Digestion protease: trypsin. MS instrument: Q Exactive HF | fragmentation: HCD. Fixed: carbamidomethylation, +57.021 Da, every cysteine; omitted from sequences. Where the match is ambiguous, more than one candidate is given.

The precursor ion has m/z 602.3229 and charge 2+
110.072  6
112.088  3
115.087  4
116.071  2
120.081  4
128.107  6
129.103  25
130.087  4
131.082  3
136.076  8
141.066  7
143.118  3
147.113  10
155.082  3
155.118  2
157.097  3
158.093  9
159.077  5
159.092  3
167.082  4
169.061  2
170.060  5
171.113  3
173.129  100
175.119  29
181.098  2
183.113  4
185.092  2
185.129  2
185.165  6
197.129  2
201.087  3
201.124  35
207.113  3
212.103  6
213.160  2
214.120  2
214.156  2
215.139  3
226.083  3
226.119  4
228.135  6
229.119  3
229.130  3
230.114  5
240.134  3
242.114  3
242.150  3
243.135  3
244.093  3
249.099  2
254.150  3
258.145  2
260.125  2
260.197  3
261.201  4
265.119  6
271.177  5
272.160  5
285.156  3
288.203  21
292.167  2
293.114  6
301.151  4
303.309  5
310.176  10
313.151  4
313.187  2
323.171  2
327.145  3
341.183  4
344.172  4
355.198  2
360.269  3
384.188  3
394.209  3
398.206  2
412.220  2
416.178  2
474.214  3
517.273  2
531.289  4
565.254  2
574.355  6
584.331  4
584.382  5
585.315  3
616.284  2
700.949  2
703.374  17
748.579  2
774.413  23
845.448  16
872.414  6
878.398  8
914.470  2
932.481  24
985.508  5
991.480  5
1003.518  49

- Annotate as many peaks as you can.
  175.119 → y1 +R
288.203 → y2 +I
531.289 → y4 +NE
703.374 → y6 +TA
774.413 → y7 +A
845.448 → y8 +A
932.481 → y9 +S
1003.518 → y10 +A
201.124 → b2 +TV
272.160 → b3 +A
158.093 → y1-17
271.177 → y2-17
914.470 → y9-18
985.508 → y10-18
183.113 → b2-18
254.150 → b3-18
341.183 → b4-18
412.220 → b5-18
173.129 → a2
131.082 → int AS-28
141.066 → int AS-18
143.118 → int VA-28
159.077 → int AS
171.113 → int VA
212.103 → int ASA-18
215.139 → int EI-28
226.083 → int NE-18
230.114 → int ASA
240.134 → int VAS-18
243.135 → int EI
244.093 → int NE
258.145 → int VAS
301.151 → int ASAA
416.178 → int TANE
112.088 → Imm-R-17

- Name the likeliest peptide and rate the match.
  TVASAATANEIR
Assignment confidence: 99%

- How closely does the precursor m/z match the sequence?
  Since the calculated m/z is 602.3200, the error works out to +4.8 ppm.

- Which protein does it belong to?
  RalBP1-associated Eps domain-containing protein 1 (Reps1, O54916), residues 258 to 269.

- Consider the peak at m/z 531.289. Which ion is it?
  The identity of the m/z 531.289 peak is y4: the last 4 residues (NEIR), charge 1+.